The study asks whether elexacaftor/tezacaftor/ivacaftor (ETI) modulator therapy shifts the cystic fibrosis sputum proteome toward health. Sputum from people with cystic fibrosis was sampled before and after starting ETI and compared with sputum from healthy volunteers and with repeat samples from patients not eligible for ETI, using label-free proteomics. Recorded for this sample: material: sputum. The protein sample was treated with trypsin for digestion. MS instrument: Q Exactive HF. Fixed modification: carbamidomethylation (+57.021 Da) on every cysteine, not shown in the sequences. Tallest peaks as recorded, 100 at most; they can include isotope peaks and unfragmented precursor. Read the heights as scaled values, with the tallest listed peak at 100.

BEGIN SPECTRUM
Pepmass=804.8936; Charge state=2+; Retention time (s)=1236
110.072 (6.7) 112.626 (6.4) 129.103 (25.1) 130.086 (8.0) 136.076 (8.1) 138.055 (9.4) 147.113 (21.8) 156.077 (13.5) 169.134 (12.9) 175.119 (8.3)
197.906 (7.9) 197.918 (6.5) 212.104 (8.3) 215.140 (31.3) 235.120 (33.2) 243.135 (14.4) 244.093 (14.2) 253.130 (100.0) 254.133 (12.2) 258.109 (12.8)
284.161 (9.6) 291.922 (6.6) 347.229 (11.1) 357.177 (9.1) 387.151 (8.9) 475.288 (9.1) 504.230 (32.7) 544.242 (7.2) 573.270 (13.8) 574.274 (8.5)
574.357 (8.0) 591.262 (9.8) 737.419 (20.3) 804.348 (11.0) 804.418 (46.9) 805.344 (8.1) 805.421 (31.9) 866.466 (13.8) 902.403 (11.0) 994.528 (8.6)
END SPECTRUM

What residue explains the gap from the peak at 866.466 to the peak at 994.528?
The observed gap, 128.062, agrees with the residue mass of glutamine (Q), 128.059.

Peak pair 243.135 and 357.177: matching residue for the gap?
The residue matching the gap of 114.042 is asparagine (N), residue mass 114.043.

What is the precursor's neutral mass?
1607.773 Da = 2 × (m/z − 1.00728).

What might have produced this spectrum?
IENEEQEYVQTVK (prob. 99%)

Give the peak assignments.
  215.140 a_2
  129.103 y_1-H2O
  147.113 y_1
  737.419 y_6
  243.135 b_2
  866.466 y_7
  347.229 y_3
  475.288 y_4
  357.177 b_3
  387.151 internal EEQ
  994.528 y_8
  136.076 Imm-Y
  574.357 y_5
  130.086 y_1-NH3

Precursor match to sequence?
Using the theoretical m/z of 804.8912, one obtains an error of +3.0 ppm.